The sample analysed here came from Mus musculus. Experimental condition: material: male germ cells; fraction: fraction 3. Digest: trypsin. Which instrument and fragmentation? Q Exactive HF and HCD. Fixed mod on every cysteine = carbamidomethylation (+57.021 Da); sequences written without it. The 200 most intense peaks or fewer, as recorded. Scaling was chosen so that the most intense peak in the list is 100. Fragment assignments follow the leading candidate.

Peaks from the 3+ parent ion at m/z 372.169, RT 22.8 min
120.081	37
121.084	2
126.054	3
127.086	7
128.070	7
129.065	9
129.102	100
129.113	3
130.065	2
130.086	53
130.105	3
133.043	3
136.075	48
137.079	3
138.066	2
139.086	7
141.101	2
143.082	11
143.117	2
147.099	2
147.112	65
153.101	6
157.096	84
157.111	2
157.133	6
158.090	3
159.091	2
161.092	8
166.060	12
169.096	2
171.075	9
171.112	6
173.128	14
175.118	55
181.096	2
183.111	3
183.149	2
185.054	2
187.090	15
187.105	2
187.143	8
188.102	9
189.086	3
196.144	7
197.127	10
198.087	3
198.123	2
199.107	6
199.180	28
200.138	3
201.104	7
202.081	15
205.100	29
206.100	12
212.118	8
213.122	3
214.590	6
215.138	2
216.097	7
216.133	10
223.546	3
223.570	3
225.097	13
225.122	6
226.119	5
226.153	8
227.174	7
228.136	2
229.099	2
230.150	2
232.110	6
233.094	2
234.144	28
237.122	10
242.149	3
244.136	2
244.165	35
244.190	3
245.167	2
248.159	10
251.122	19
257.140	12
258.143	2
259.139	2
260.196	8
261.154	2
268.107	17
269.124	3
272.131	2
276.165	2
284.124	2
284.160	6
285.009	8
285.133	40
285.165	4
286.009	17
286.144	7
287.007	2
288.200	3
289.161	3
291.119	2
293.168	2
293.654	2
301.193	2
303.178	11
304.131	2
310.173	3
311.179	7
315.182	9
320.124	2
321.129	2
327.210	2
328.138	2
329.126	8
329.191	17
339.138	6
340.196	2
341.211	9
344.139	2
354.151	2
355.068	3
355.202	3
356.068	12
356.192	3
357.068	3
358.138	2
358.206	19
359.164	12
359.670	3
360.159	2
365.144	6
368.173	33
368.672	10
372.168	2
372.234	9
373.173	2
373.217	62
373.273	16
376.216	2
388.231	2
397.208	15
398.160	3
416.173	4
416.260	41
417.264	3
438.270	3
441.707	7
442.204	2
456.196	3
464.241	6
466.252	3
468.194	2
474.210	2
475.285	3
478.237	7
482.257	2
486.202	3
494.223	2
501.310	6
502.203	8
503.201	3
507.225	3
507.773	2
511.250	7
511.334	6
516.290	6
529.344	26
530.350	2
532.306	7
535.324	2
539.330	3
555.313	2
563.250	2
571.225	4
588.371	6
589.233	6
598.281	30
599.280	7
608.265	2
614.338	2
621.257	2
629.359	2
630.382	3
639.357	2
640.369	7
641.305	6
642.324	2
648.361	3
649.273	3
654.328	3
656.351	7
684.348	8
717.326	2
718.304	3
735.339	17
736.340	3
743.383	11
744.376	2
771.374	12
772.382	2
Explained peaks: 147.112 = y1+ +K, 234.144 = y2+ +S, 397.208 = y3+ +Y, 199.107 = y3++, 511.250 = y4+ +N, 598.281 = y5+ +S, 735.339 = y6+ +H, 368.173 = y6++, 441.707 = y7++ +F, 507.225 = y8++ +M, 233.094 = b2+ +TM, 129.102 = y1-H2O+, 130.086 = y1-NH3+, 216.133 = y2-H2O+, 494.223 = y4-NH3+, 717.326 = y6-H2O+, 359.164 = y6-H2O++, 205.100 = a2+, 372.168 = precursor+++, 321.129 = internal-HSN-H2O, 339.138 = internal-HSN, 365.144 = internal-SNY, 416.173 = internal-MFH, 502.203 = internal-HSNY, 503.201 = internal-MFHS, 120.081 = F immonium, 136.075 = Y immonium, 121.084 = F immonium 13C, 137.079 = Y immonium 13C, 368.672 = y6++ 13C, 599.280 = y5+ 13C, 736.340 = y6+ 13C
Possible sequences:
  TMFHSNYSK 99%
Molecular formula: C49H71N13O15S; Calculated mass: 1113.4913 Da; Explained intensity: 32%; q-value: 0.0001; Species: Mus musculus; Neutral mass: 1113.485 Da